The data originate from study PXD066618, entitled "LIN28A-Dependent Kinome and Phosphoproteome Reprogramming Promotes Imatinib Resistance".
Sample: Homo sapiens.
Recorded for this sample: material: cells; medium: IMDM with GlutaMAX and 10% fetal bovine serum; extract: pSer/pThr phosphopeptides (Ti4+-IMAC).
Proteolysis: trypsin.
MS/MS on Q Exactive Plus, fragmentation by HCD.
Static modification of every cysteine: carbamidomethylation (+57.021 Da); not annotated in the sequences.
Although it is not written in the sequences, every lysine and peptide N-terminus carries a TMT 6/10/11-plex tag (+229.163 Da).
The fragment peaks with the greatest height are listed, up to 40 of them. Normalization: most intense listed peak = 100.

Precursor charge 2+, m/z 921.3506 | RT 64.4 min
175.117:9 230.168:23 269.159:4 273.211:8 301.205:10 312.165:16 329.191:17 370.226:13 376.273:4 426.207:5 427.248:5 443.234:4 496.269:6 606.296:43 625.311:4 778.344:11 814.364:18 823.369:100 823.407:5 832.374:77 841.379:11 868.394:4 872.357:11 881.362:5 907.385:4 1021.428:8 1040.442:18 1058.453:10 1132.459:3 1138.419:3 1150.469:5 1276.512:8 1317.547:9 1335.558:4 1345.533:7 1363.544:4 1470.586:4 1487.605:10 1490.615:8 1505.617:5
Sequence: AS(+79.97)GS(+79.97)ENEGDYNPGR
How sure: 99%
Elemental formula: C65[13C]4H107N20[15N]O34P2 | Share of listed intensity explained: 40% | Source protein: DNA topoisomerase 2-beta (TOP2B, Q02880) | Taxon: Homo sapiens | Observed mass: 1840.687 Da
Assignments: 175.117 [y1] | 230.168 [cleaved tag] | 273.211 [a1] | 301.205 [b1] | 312.165 [y3-NH3] | 329.191 [y3] | 370.226 [b2-H3PO4] | 426.207 [y4-NH3] | 427.248 [b3-H3PO4] | 443.234 [y4] | 606.296 [y5] | 778.344 [y7] | 872.357 [parent-H3PO4²⁺] | 907.385 [y8] | 1021.428 [y9] | 1132.459 [y10-H2O] | 1138.419 [b9-H3PO4] | 1150.469 [y10] | 1276.512 [y12-H3PO4]